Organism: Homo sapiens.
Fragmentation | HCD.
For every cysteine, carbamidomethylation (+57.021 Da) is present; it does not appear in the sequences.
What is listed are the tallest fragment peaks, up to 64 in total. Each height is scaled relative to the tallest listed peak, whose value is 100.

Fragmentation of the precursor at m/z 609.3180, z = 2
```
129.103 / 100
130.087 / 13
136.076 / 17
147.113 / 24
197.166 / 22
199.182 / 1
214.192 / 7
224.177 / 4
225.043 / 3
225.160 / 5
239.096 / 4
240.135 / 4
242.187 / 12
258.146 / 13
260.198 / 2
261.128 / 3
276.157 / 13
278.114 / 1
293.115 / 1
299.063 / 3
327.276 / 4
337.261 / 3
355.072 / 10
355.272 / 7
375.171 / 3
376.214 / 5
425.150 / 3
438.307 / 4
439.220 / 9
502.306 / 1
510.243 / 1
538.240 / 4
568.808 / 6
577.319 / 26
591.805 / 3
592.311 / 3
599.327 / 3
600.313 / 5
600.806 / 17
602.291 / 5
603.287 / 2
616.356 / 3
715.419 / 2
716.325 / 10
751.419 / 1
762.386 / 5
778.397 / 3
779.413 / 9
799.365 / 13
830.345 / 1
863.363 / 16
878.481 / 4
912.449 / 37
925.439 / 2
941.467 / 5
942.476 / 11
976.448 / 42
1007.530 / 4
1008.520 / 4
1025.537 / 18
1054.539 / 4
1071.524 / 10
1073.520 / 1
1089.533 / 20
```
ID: KIIM(+15.99)NYYEK (confidence 99%)
Modified residues: oxidation on M4 | Calculated mass: 1216.6162 Da | From protein: Probable methyltransferase-like protein 25 (METTL25, Q8N6Q8) | Organism: Homo sapiens | Observed mass: 1216.621 Da | Residues the ladder does not order: none
Ion assignments:
```
129.103 / 100 y1-H2O
130.087 / 13 y1-NH3
136.076 / 17 imm Y
147.113 / 24 y1
197.166 / 22 ?
199.182 / 1 ?
214.192 / 7 a2
224.177 / 4 b2-H2O
225.043 / 3 ?
225.160 / 5 b2-NH3
239.096 / 4 ?
240.135 / 4 ?
242.187 / 12 b2
258.146 / 13 y2-H2O
260.198 / 2 ?
261.128 / 3 internal IM(+15.99)
276.157 / 13 y2
278.114 / 1 internal NY
293.115 / 1 internal YE
299.063 / 3 ?
327.276 / 4 a3
337.261 / 3 b3-H2O
355.072 / 10 ?
355.272 / 7 b3
375.171 / 3 internal IM(+15.99)N
376.214 / 5 ?
425.150 / 3 internal M(+15.99)NY
438.307 / 4 b4-CH4SO
439.220 / 9 y3
502.306 / 1 b4
510.243 / 1 ?
538.240 / 4 ?
568.808 / 6 ?
577.319 / 26 p-CH4SO++
591.805 / 3 ?
592.311 / 3 ?
599.327 / 3 b5-NH3
600.313 / 5 p-H2O++
600.806 / 17 p-NH3++
602.291 / 5 ?
603.287 / 2 ?
616.356 / 3 b5
715.419 / 2 b6-CH4SO
716.325 / 10 y5
751.419 / 1 a6
762.386 / 5 b6-NH3
778.397 / 3 ?
779.413 / 9 b6
799.365 / 13 y6-CH4SO
830.345 / 1 ?
863.363 / 16 y6
878.481 / 4 b7-CH4SO
912.449 / 37 y7-CH4SO
925.439 / 2 ?
941.467 / 5 ?
942.476 / 11 b7
976.448 / 42 y7
1007.530 / 4 b8-CH4SO
1008.520 / 4 ?
1025.537 / 18 y8-CH4SO
1054.539 / 4 ?
1071.524 / 10 b8
1073.520 / 1 ?
1089.533 / 20 y8
```